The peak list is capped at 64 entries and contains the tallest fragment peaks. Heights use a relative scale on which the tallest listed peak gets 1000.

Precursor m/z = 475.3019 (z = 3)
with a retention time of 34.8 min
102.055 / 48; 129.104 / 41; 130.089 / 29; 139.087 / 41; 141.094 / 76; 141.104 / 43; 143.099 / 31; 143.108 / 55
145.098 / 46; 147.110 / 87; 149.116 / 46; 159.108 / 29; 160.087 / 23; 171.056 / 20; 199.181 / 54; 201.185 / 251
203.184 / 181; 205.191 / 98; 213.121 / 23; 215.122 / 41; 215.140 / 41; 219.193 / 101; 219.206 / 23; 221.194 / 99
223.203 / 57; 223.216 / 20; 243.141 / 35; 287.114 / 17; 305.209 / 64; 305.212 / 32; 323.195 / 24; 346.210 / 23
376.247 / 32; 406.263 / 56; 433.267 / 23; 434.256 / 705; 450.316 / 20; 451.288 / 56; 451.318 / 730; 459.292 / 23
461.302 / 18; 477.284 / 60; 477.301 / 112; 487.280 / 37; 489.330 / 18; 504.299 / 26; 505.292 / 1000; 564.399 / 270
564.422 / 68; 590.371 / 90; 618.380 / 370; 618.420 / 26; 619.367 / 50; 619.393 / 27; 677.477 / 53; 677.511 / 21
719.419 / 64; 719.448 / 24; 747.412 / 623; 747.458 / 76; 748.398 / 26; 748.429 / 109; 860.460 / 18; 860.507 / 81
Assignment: (itraq8)-EALELLK(itraq8)
Estimated probability: 0.90
Competing matches: -
PTMs: an iTRAQ 8-plex tag on the N-terminus and an iTRAQ 8-plex tag on K7
Formula: C51[13C]14H114N14[15N]2O18
Calculated monoisotopic mass: 1422.8907 Da
Precursor error: -4.8 ppm
Matched intensity: 64%
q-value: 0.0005
Observed mass: 1422.884 Da
Stretches of unproven order: none
Assigned peaks:
y1 +K(itraq8): 451.318
y2 +L: 564.399
y3 +L: 677.477
b1 +(itraq8)-E: 434.256
b2 +A: 505.292
b3 +L: 618.380
b4 +E: 747.412
b5 +L: 860.507
b2-H2O: 487.280
a1: 406.263
a2: 477.301
a3: 590.371
a4: 719.419
imm E: 102.055
tag ion: 305.212

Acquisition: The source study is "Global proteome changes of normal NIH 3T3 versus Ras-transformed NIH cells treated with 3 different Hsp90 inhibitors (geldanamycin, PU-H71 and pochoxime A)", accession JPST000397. The sample was sourced from Mus musculus. Experimental condition: material: cultured fibroblast cells; time: 24 h treatment; medium: DMEM with 10% fetal bovine serum; mixed in run: normal NIH-3T3 and Ras-transformed NIH-3T3 cells treated with vehicle (DMSO), geldanamycin, PU-H71 or pochoxime A. For digestion, trypsin was used. Recorded on TripleTOF 5600.